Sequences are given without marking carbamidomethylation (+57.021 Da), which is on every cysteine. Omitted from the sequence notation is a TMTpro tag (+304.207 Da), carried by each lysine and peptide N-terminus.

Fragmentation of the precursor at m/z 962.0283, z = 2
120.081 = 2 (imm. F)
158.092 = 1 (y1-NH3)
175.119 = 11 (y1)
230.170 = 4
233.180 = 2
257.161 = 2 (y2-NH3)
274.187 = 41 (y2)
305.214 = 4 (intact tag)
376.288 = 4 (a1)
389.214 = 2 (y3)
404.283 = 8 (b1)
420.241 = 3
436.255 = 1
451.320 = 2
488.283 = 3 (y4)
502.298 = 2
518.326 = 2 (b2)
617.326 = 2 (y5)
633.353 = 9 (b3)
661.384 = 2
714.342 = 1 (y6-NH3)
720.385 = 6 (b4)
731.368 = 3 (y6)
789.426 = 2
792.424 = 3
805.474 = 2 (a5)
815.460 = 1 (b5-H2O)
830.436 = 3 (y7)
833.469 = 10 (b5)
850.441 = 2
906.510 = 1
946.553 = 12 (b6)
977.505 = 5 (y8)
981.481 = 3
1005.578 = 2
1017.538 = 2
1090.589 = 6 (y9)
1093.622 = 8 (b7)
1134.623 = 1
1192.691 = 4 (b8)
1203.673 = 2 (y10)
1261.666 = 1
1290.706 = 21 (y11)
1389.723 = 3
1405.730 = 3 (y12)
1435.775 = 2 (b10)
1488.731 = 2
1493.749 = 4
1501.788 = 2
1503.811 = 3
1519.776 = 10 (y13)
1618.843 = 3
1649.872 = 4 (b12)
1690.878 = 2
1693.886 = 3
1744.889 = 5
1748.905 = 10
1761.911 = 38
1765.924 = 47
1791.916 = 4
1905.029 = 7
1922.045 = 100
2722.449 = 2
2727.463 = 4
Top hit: VNDSILFVNEVDVR [0.99]
Elemental formula: C79[13C]7H140N20[15N]2O27
Mass error: -0.7 ppm
Intensity explained: 42%
Protein match: Disks large homolog 4 (Dlg4, P31016)
Species: Rattus norvegicus
Precursor neutral mass: 1922.042 Da
Order not shown by the fragments: none

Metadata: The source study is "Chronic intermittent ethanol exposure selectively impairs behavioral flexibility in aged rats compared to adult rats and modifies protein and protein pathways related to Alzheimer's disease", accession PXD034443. The sample originates from Rattus norvegicus. Recorded for this sample: material: hippocampus; time: young adult (8 weeks old at start); tmt mix: ethanol gavage and water gavage rats; fraction: 22. For digestion, trypsin was used. Instrument used: Q Exactive HF.